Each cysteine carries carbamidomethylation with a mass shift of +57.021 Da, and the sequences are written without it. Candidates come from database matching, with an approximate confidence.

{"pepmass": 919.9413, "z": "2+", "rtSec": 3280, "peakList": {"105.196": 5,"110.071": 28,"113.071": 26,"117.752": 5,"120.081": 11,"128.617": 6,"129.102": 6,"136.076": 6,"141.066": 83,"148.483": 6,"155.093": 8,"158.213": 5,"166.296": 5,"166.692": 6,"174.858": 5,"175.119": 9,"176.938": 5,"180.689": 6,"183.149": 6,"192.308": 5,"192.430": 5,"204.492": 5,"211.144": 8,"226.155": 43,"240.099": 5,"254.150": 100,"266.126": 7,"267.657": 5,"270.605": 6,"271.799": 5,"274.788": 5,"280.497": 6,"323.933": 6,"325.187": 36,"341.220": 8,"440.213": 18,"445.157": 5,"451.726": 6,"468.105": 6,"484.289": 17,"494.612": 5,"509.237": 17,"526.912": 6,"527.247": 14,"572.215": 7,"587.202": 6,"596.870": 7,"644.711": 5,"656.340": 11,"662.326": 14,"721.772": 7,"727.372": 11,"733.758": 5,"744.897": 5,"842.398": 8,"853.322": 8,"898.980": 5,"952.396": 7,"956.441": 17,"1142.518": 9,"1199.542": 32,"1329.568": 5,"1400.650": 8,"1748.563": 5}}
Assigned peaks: 484.289 y4; 656.340 y6 +GD; 727.372 y7 +A; 842.398 y8 +D; 956.441 y9 +N; 1142.518 y10 +W; 1199.542 y11 +G; 141.066 b1 +(carb)-P; 254.150 b2 +I; 325.187 b3 +A; 440.213 b4 +D; 527.247 b5 +S; 129.102 y1-H2O; 509.237 b5-H2O; 113.071 a1; 226.155 a2; 110.071 immonium H
Proposed sequence: (carb)-PIADSLGWNDAGDHVTK
How sure: 0.99
Close rivals: none in contention
Modified residues: carbamylation on the N-terminus; Elemental formula: C79H119N23O28; Calculated monoisotopic mass: 1837.8595 Da; Explained intensity: 62%; Backbone bonds with an ion: 12 of 16; Protein match: Glutamyl aminopeptidase (ENPEP, Q07075); Position in protein: 726-742; Organism: Homo sapiens; Precursor neutral mass: 1837.868 Da

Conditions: This one is from Homo sapiens. Recorded for this sample: clinical group: histologically normal; time: adult; material: kidney; extract: basic reversed-phase peptide fractionation; method: basic reversed-phase fractionation, LTQ Orbitrap Velos; fraction: 09. Protein digestion was performed with trypsin. Fragmentation | HCD.